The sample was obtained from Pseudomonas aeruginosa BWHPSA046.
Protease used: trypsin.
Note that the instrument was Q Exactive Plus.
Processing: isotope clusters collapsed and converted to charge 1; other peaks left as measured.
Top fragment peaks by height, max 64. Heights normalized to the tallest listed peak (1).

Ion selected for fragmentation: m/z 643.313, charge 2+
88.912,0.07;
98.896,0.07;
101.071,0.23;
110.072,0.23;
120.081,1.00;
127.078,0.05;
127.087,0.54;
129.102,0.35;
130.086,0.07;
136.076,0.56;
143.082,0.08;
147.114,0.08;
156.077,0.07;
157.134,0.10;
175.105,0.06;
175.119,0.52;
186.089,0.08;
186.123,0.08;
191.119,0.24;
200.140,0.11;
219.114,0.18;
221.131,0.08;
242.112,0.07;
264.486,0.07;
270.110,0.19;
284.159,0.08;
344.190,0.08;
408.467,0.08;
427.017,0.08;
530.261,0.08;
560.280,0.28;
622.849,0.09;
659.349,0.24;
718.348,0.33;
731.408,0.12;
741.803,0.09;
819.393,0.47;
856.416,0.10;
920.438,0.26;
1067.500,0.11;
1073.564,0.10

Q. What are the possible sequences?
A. FAFTTSTNGSPR [confident]

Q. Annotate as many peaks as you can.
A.
175.119,y1
530.261,y5
718.348,y7
819.393,y8
920.438,y9
1067.500,y10
219.114,b2
191.119,a2
242.112,internal-GSP
120.081,imm(F)

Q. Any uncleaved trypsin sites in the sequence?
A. No missed cleavages.

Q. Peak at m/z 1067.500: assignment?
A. The m/z 1067.500 peak is y10, meaning the last 10 residues (FTTSTNGSPR), charge 1+.

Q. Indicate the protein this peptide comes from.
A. Na(+)-translocating NADH-quinone reductase subunit A (nqrA, Q9HZK6), residues 360 to 371.

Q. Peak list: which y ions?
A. y1, y5, y7, y8, y9 and y10.